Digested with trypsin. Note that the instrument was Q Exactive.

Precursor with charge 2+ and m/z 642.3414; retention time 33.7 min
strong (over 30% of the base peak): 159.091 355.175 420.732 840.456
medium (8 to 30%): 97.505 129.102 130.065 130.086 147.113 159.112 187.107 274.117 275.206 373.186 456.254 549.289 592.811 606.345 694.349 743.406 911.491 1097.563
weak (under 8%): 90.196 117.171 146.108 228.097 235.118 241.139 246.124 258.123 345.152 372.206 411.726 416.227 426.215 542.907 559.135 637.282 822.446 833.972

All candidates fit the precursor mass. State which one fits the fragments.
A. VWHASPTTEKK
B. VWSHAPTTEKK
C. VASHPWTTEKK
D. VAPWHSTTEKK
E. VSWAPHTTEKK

E fits best.

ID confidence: 99%
Interpreted peaks: 840.456 = y_7; 159.091 = imm(W); 355.175 = b_3-H2O; 420.732 = y_7^2; 592.811 = y_10^2; 129.102 = y_1-H2O; 911.491 = y_8; 373.186 = b_3; 1097.563 = y_9; 274.117 = internal-SW; 159.112 = a_2; 147.113 = y_1; 694.349 = internal-PHTTEK; 130.086 = y_1-NH3; 606.345 = y_5; 549.289 = y_9^2; 275.206 = y_2; 743.406 = y_6; 187.107 = b_2; 456.254 = y_8^2; 822.446 = y_7-H2O; 235.118 = internal-PH; 411.726 = y_7-H2O^2; 372.206 = y_6^2; 246.124 = internal-SW-CO; 258.123 = internal-WA; 426.215 = b_4-H2O